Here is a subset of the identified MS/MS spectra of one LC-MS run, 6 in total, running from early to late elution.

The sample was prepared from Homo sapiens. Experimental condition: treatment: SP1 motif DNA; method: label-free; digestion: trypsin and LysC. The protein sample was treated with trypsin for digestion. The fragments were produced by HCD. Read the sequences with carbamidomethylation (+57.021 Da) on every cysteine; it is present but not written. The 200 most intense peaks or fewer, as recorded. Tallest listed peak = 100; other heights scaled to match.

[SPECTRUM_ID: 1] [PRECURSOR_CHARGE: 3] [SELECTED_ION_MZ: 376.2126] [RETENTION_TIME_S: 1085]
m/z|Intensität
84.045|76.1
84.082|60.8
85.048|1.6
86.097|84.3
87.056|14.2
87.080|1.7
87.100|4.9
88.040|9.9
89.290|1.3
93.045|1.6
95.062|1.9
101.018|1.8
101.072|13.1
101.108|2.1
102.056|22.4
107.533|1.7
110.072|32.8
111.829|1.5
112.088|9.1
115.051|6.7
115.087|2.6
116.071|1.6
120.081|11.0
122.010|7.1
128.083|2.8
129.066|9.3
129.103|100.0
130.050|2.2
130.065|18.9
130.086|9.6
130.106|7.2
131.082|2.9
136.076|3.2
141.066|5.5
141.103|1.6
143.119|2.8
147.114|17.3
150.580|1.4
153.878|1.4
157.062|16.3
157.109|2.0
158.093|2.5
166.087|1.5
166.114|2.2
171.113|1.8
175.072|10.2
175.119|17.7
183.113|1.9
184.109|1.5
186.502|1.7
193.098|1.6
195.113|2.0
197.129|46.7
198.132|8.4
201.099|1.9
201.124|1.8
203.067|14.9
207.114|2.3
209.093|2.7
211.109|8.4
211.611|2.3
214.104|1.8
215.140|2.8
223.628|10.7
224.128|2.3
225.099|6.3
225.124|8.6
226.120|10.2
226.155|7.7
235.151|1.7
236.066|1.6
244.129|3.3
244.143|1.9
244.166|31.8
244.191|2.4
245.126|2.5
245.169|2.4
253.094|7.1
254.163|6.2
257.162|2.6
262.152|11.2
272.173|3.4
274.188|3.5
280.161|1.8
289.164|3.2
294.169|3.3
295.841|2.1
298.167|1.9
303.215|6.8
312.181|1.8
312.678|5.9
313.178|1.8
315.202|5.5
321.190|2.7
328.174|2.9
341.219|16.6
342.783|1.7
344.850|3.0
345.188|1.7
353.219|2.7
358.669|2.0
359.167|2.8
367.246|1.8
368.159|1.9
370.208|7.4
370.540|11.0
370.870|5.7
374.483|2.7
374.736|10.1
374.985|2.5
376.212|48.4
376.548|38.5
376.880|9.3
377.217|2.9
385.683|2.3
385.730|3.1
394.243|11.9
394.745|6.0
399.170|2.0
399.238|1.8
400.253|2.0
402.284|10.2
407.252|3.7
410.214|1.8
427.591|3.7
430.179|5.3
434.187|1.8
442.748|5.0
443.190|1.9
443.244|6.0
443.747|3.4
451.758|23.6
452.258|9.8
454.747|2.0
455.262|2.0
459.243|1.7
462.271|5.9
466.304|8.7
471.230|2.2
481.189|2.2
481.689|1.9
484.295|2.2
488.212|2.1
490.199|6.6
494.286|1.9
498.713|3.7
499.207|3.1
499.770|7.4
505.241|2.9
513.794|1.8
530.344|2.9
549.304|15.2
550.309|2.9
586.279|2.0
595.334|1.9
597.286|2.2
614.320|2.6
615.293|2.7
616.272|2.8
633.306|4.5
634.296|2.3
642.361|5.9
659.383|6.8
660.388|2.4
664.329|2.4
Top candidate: (pyro)-QLDKEQVRK (prob. 99%)
Precursor mass error: +1.5 ppm
Precursor neutral mass: 1125.616 Da
What each peak is:
84.045,a1
84.082,immonium K-NH3
85.048,a1 13C
86.097,immonium L/I
87.100,immonium L/I 13C
88.040,immonium D
101.072,immonium Q
101.108,immonium K
102.056,immonium E
112.088,immonium R-NH3
129.103,y1-H2O
130.086,y1-NH3
147.114,y1
197.129,a2
198.132,a2 13C
207.114,b2-H2O
225.124,b2
257.162,y4-NH3^2
303.215,y2
321.190,y5-H2O^2
370.208,prec-H2O^3
370.540,prec-NH3^3
376.212,prec^3
376.548,prec^3 13C
376.880,prec^3 13C2
377.217,prec^3 13C3
385.730,y6-NH3^2
394.243,y6^2
394.745,y6^2 13C
402.284,y3
442.748,y7-H2O^2
443.244,y7-NH3^2
443.747,y7-NH3^2 13C
451.758,y7^2
452.258,y7^2 13C
530.344,y4
597.286,b5
642.361,y5-NH3
659.383,y5
660.388,y5 13C

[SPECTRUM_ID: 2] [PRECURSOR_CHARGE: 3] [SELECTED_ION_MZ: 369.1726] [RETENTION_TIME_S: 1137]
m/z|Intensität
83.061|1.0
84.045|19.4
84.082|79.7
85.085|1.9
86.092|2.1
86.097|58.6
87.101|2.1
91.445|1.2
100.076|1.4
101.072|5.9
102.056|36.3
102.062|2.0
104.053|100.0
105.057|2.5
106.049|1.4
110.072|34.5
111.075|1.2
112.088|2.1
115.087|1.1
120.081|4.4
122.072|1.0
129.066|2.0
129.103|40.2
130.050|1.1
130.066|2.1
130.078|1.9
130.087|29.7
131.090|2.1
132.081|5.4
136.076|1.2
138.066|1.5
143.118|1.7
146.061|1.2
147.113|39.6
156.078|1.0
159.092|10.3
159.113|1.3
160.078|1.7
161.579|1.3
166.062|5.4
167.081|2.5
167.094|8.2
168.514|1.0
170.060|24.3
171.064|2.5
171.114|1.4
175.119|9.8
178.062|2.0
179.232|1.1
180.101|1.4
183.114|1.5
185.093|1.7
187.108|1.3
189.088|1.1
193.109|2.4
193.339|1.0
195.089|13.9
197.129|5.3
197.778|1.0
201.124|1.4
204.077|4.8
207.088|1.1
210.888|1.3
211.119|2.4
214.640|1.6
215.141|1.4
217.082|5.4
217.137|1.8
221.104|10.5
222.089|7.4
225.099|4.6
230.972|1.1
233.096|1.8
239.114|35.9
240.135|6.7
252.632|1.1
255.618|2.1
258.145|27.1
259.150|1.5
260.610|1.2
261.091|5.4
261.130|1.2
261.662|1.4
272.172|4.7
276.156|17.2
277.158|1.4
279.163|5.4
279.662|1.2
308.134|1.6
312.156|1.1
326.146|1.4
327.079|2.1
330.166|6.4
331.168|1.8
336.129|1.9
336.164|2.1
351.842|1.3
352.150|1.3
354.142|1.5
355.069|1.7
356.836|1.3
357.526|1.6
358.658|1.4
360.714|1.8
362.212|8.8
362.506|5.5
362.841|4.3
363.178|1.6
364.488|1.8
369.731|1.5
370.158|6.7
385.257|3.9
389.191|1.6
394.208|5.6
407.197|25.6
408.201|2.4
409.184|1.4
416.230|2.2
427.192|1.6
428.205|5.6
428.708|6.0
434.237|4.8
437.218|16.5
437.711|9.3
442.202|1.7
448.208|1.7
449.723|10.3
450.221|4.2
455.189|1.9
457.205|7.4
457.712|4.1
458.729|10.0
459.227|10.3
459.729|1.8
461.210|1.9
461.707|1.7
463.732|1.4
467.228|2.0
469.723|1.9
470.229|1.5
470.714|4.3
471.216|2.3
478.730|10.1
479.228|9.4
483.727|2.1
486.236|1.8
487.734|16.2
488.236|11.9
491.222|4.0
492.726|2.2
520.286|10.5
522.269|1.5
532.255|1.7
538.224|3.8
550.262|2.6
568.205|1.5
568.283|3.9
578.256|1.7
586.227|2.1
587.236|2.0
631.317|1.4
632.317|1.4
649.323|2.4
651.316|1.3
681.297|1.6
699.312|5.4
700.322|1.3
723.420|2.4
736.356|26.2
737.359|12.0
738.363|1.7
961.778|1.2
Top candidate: MTHSELMEK (prob. 99%)
Precursor mass error: +1.4 ppm
Precursor neutral mass: 1104.496 Da
What each peak is:
84.045,immonium E-H2O
84.082,immonium K-NH3
85.085,immonium K-NH3 13C
86.097,immonium L/I
87.101,immonium L/I 13C
102.056,immonium E
104.053,immonium M
105.057,immonium M 13C
110.072,immonium H
111.075,immonium H 13C
129.103,y1-H2O
130.066,y2-NH3^2
130.087,y1-NH3
131.090,y1-NH3 13C
147.113,y1
189.088,int. SE-CO
207.088,int. HS-H2O
211.119,int. TH-CO
217.082,int. SE
221.104,int. TH-H2O
225.099,int. HS
233.096,b2
239.114,int. TH
258.145,y2-H2O
259.150,y2-H2O 13C
261.091,int. ME
276.156,y2
277.158,y2 13C
308.134,int. THS-H2O
312.156,int. SEL-H2O
326.146,int. THS
330.166,int. SEL
331.168,int. SEL 13C
336.129,int. HSE-H2O
352.150,b3-H2O
354.142,int. HSE
389.191,y3-H2O
407.197,y3
408.201,y3 13C
428.205,y7-H2O^2
428.708,y7-H2O^2 13C
455.189,int. THSE
461.210,int. SELM
467.228,int. HSEL
478.730,y8-H2O^2
479.228,y8-H2O^2 13C
487.734,y8^2
488.236,y8^2 13C
520.286,y4
586.227,b5
631.317,y5-H2O
649.323,y5
681.297,b6-H2O
699.312,b6
700.322,b6 13C
736.356,y6
737.359,y6 13C
738.363,y6 13C2

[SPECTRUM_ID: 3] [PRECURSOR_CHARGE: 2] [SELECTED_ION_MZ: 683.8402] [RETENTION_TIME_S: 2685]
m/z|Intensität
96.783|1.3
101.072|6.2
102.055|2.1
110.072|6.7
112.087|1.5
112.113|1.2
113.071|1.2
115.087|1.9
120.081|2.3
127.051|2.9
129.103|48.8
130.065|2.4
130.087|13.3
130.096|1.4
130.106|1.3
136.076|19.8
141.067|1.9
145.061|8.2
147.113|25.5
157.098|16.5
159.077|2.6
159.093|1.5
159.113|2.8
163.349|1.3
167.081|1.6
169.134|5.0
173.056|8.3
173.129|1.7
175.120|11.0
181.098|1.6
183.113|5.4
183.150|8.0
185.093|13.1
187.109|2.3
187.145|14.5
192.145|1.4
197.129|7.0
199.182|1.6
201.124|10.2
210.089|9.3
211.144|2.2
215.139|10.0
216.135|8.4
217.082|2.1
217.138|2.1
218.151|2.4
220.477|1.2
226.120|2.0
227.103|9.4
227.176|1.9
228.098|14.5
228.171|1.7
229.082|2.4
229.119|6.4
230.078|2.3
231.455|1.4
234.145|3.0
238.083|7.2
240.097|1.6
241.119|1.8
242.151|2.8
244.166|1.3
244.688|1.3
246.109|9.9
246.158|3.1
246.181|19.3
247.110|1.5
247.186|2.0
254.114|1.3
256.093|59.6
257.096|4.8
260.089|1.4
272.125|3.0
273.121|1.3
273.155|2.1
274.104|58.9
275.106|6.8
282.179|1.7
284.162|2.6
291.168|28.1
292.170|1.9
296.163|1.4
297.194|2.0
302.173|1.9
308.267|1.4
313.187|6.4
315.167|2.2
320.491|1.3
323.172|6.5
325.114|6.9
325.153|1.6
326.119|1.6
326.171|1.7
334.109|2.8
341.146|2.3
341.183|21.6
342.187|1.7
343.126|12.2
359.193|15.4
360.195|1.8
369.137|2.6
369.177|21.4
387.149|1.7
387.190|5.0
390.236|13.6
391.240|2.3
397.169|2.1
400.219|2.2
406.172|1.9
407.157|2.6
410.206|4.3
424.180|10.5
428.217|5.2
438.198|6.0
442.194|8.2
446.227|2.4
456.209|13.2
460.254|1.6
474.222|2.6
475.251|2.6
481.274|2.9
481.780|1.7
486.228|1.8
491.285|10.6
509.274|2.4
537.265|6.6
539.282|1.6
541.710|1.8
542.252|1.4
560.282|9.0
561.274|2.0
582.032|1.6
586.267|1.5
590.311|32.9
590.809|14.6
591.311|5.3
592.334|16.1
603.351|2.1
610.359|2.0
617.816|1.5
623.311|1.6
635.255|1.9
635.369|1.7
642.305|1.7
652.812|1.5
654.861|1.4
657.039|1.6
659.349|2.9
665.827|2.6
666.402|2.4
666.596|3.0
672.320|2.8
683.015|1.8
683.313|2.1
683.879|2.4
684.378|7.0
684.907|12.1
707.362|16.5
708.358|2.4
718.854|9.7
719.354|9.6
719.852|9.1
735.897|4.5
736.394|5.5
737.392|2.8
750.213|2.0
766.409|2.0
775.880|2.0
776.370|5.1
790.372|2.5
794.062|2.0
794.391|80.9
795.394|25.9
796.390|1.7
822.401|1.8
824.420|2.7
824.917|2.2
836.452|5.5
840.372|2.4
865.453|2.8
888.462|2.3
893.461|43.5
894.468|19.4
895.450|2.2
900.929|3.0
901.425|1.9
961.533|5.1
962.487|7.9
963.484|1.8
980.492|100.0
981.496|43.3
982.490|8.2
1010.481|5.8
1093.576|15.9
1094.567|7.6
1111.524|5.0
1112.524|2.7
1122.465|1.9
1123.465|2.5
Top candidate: N(deam)GTLSVSDTTVGSK (prob. 99%)
Precursor mass error: +2.6 ppm
Precursor neutral mass: 1365.666 Da
What each peak is:
129.103,y1-H2O
130.087,y1-NH3
141.067,int. GT-H2O
145.061,a2
147.113,y1
157.098,int. VG
159.077,int. GT
159.113,int. SV-CO
173.056,b2
173.129,int. LS-CO
183.113,int. LS-H2O
187.109,int. SV
187.145,int. TL-CO
197.129,int. TL-H2O
201.124,int. LS
215.139,int. TL
216.135,y2-H2O
217.082,int. DT
217.138,y2-H2O 13C
234.145,y2
246.109,a3
247.110,a3 13C
256.093,b3-H2O
257.096,b3-H2O 13C
273.155,y3-H2O
274.104,b3
275.106,b3 13C
284.162,int. TLS-H2O
291.168,y3
292.170,y3 13C
302.173,int. TLS
359.193,a4
360.195,a4 13C
369.177,b4-H2O
387.190,b4
390.236,y4
391.240,y4 13C
446.227,a5
456.209,b5-H2O
474.222,b5
491.285,y5
592.334,y6
617.816,y13-NH3^2
707.362,y7
794.391,y8
795.394,y8 13C
893.461,y9
894.468,y9 13C
962.487,y10-H2O
963.484,y10-H2O 13C
980.492,y10
981.496,y10 13C
1093.576,y11

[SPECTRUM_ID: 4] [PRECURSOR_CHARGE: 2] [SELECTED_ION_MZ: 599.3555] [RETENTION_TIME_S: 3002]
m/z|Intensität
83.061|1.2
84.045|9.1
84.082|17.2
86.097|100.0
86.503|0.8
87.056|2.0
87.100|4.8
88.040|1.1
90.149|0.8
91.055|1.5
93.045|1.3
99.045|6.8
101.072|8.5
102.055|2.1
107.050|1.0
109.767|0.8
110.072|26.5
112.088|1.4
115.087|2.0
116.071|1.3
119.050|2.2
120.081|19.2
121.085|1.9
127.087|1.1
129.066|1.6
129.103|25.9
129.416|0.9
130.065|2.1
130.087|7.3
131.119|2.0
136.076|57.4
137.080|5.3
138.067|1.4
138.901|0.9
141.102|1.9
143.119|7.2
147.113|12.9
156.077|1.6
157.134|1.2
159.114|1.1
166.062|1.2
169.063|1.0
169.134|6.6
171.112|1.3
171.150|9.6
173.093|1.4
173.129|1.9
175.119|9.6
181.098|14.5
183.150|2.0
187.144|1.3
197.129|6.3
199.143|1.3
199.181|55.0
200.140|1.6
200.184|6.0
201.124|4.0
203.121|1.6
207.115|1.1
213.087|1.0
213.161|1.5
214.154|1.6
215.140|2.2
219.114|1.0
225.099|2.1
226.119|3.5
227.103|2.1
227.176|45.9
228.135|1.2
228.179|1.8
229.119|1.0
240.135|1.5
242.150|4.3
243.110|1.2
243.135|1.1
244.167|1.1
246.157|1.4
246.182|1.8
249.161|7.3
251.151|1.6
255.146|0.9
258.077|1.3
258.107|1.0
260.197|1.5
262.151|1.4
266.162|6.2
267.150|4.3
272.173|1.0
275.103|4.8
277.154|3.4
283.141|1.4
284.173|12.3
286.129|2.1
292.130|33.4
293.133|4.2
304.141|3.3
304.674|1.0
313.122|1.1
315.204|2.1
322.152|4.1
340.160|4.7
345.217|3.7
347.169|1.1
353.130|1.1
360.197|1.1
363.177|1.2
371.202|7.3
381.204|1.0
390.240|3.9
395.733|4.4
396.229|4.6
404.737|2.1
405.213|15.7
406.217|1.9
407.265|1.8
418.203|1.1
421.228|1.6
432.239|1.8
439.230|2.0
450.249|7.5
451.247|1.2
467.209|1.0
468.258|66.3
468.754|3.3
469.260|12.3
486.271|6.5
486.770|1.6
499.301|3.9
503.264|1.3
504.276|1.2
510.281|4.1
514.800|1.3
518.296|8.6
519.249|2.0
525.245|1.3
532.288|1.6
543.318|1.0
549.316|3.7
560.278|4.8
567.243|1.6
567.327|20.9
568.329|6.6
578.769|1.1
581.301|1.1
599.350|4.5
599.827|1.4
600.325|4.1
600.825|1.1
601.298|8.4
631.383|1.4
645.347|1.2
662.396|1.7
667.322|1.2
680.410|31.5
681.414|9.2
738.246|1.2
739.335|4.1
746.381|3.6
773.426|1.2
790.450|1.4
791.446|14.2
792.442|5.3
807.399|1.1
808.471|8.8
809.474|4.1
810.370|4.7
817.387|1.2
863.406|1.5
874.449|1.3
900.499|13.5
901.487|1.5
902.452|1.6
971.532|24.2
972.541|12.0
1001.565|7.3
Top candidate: ILYQIVPSHK (prob. 99%)
Precursor mass error: +3.9 ppm
Precursor neutral mass: 1196.696 Da
What each peak is:
84.045,immonium Q-NH3
84.082,immonium K-NH3
86.097,immonium L/I
87.100,immonium L/I 13C
101.072,immonium Q
110.072,immonium H
129.103,y1-H2O
130.087,y1-NH3
136.076,immonium Y
137.080,immonium Y 13C
147.113,y1
169.134,int. VP-CO
197.129,int. VP
199.181,a2
200.184,a2 13C
213.161,int. IV
214.154,int. QI-CO
225.099,int. SH
227.176,b2
228.179,b2 13C
242.150,int. QI
249.161,int. LY-CO
266.162,y2-H2O
277.154,int. LY
284.173,y2
292.130,int. YQ
293.133,int. YQ 13C
304.141,int. PSH-H2O
322.152,int. PSH
371.202,y3
390.240,b3
395.733,y7-H2O^2
396.229,y7-NH3^2
404.737,y7^2
405.213,int. LYQ
406.217,int. LYQ 13C
450.249,y4-H2O
468.258,y4
469.260,y4 13C
486.271,y8^2
486.770,y8^2 13C
518.296,b4
549.316,y5-H2O
567.327,y5
568.329,y5 13C
631.383,b5
662.396,y6-H2O
680.410,y6
681.414,y6 13C
791.446,y7-NH3
808.471,y7
809.474,y7 13C
971.532,y8
972.541,y8 13C

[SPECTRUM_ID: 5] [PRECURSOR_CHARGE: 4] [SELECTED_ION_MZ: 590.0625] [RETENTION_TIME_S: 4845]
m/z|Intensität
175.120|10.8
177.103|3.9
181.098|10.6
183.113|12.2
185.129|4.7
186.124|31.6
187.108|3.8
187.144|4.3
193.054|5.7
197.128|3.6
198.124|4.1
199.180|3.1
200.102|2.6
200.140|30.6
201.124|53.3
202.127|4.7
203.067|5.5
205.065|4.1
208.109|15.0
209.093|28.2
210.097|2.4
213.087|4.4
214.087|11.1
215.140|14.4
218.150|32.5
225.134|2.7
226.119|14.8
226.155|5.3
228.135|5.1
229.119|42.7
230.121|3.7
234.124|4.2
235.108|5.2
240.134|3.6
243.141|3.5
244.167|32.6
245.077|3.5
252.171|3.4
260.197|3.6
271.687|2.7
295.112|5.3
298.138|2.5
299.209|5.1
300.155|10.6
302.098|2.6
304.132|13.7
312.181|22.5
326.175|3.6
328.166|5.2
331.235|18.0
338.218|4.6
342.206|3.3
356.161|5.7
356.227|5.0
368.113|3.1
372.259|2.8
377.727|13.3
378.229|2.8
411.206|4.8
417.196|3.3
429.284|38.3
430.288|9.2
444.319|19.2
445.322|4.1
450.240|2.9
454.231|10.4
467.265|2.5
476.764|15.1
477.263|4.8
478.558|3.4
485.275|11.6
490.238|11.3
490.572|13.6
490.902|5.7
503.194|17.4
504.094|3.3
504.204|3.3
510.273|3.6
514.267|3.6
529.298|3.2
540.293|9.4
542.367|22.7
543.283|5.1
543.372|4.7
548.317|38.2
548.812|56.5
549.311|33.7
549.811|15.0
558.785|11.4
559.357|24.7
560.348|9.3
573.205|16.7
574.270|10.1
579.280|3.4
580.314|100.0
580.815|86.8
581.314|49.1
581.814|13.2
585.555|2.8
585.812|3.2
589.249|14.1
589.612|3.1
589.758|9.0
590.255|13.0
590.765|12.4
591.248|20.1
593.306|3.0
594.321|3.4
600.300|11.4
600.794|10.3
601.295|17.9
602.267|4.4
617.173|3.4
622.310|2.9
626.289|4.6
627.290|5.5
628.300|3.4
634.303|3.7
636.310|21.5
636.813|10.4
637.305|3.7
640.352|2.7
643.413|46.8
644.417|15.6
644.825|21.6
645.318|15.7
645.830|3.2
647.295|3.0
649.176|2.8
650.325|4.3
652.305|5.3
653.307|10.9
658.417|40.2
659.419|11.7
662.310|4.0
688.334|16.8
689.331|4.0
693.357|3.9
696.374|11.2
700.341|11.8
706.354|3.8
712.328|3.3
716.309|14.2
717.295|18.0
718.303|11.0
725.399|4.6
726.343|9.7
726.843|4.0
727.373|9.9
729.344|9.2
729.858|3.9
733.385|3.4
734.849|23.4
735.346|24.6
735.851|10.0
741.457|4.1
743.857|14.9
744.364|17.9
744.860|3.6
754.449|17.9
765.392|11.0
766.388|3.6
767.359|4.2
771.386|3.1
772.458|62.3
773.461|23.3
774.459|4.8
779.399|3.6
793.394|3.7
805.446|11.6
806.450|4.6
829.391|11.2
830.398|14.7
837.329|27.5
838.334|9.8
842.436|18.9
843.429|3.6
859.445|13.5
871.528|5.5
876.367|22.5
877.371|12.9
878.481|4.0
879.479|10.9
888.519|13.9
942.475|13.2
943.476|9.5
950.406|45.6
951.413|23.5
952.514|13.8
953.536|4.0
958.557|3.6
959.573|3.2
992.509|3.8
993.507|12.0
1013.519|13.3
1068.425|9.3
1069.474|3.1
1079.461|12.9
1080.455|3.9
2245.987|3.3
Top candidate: NKLEDELKDDAQSVETLGKPK (prob. 99%)
Precursor mass error: +3.7 ppm
Precursor neutral mass: 2356.221 Da
What each peak is:
215.140,y6^3
225.134,b2-H2O
226.119,b2-NH3
226.155,y2-H2O
243.141,b4^2
244.167,y2
271.687,y5^2
299.209,int. LGK
302.098,int. DDA
338.218,b3-H2O
356.227,b3
372.259,y3
377.727,y7-H2O^2
378.229,y7-H2O^2 13C
417.196,int. SVET
429.284,y4
430.288,y4 13C
467.265,b4-H2O
476.764,b8-H2O^2
477.263,b8-H2O^2 13C
485.275,b4
542.367,y5
543.283,b9^2
543.372,y5 13C
585.555,prec-H2O^4
585.812,prec-NH3^4
600.300,b5
600.794,b10^2
636.310,b11^2
636.813,b11^2 13C
643.413,y6
644.417,y6 13C
700.341,b12^2
712.328,b6-NH3
729.344,b6
734.849,b13-H2O^2
735.346,b13-NH3^2
735.851,b13-NH3^2 13C
743.857,b13^2
744.364,b13^2 13C
744.860,b13^2 13C2
754.449,y7-H2O
772.458,y7
773.461,y7 13C
774.459,y7 13C2
793.394,b14^2
842.436,b7
871.528,y8
879.479,y16^2
952.514,b8-H2O
958.557,y9
992.509,y18-H2O^2

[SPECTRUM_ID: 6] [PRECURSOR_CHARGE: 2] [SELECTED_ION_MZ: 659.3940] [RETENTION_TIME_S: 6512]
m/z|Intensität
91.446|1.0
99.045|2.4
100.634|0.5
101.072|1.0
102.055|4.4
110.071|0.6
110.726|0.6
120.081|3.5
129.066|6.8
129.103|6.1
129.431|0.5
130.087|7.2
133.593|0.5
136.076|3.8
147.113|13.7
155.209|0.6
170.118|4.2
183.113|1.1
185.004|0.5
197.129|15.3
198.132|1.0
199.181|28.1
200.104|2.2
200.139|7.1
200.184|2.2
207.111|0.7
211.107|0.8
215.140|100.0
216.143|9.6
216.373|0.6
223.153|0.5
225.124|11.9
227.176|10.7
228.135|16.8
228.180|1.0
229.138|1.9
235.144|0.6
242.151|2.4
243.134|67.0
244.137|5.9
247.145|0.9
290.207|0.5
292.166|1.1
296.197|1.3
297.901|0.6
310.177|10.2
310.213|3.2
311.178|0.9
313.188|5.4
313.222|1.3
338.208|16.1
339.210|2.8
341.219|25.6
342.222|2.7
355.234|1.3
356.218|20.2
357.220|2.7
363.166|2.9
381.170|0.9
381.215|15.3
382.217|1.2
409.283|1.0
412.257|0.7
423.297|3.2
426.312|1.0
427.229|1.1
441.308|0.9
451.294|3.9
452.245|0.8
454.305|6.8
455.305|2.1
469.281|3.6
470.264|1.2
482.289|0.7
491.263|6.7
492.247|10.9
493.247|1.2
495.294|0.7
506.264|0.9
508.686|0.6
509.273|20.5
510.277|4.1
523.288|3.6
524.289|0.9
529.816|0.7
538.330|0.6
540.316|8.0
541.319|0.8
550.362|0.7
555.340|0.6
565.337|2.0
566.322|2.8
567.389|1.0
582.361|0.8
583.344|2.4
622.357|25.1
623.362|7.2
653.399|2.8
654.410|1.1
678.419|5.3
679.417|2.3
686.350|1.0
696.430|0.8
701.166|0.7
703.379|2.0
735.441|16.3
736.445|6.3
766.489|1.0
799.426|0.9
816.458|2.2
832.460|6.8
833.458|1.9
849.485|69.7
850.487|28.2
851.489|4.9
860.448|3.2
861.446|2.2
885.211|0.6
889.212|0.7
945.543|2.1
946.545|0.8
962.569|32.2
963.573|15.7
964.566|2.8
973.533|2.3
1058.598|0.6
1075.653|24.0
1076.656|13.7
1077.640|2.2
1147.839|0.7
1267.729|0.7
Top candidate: EILINLIQAYK (prob. 99%)
Precursor mass error: +2.3 ppm
Precursor neutral mass: 1316.773 Da
What each peak is:
101.072,immonium Q
102.055,a1
129.103,y1-H2O
130.087,y1-NH3
136.076,immonium Y
147.113,y1
199.181,int. IL-CO
200.104,int. QA
200.139,int. IN-CO
200.184,int. IL-CO 13C
215.140,a2
216.143,a2 13C
225.124,b2-H2O
227.176,int. IL
228.135,int. IN
228.180,int. IL 13C
229.138,int. IN 13C
242.151,int. IQ
243.134,b2
244.137,b2 13C
292.166,y2-H2O
310.177,y2
311.178,y2 13C
313.188,int. IQA
338.208,b3-H2O
339.210,b3-H2O 13C
341.219,int. LIN
342.222,int. LIN 13C
355.234,int. LIQ
356.218,b3
357.220,b3 13C
363.166,int. QAY
381.215,y3
382.217,y3 13C
451.294,b4-H2O
454.305,int. ILIN
455.305,int. ILIN 13C
469.281,int. NLIQ
491.263,y4-H2O
492.247,y4-NH3
493.247,y4-NH3 13C
509.273,y4
510.277,y4 13C
529.816,y9-NH3^2
538.330,y9^2
565.337,b5-H2O
566.322,b5-NH3
583.344,b5
622.357,y5
623.362,y5 13C
678.419,b6-H2O
679.417,b6-H2O 13C
696.430,b6
735.441,y6
736.445,y6 13C
832.460,y7-NH3
833.458,y7-NH3 13C
849.485,y7
850.487,y7 13C
851.489,y7 13C2
945.543,y8-NH3
946.545,y8-NH3 13C
962.569,y8
963.573,y8 13C
1075.653,y9
1076.656,y9 13C